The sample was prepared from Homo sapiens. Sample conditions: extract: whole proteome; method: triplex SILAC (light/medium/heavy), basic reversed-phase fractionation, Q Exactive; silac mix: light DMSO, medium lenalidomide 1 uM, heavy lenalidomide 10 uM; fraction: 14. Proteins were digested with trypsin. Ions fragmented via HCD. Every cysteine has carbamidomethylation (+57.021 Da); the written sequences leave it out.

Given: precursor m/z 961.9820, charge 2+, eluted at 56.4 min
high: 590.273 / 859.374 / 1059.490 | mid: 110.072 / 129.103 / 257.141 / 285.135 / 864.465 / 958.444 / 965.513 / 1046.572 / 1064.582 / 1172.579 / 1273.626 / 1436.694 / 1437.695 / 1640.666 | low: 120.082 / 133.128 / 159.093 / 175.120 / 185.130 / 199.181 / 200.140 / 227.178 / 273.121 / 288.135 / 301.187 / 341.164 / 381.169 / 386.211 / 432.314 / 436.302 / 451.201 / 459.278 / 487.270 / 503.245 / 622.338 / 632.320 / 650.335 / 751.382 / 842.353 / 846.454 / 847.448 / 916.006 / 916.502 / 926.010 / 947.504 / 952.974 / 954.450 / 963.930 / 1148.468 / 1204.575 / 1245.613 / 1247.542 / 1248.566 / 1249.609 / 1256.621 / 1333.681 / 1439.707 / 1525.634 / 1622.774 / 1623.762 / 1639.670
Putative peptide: KATWYTLTVPGDSPCAR (confident, 99%)
PTMs: only the fixed ones; Molecular formula: C85H131N23O26S; Calculated mass: 1921.9356 Da; Precursor mass error: +7.2 ppm; From protein: Rab9 effector protein with kelch motifs (RABEPK, Q7Z6M1); Residues: 15-31; Species: Homo sapiens; Order taken from the database: K1-A2, P10-D12, P14-A16
Identified fragments:
| m/z | ion |
|---|---|
| 175.120 | y1 |
| 503.245 | y4 |
| 590.273 | y5 |
| 859.374 | y8 |
| 958.444 | y9 |
| 1059.490 | y10 |
| 1172.579 | y11 |
| 1273.626 | y12 |
| 1436.694 | y13 |
| 1622.774 | y14 |
| 200.140 | b2 |
| 301.187 | b3 |
| 487.270 | b4 |
| 650.335 | b5 |
| 751.382 | b6 |
| 864.465 | b7 |
| 965.513 | b8 |
| 1064.582 | b9 |
| 1333.681 | b12 |
| 842.353 | y8-NH3 |
| 632.320 | b5-H2O |
| 846.454 | b7-H2O |
| 847.448 | b7-NH3 |
| 947.504 | b8-H2O |
| 1046.572 | b9-H2O |
| 622.338 | a5 |
| 952.974 | precursor-H2O++ |
| 288.135 | int TW |
| 451.201 | int TWY |
| 159.093 | imm. W |
| 1437.695 | y13 isotope |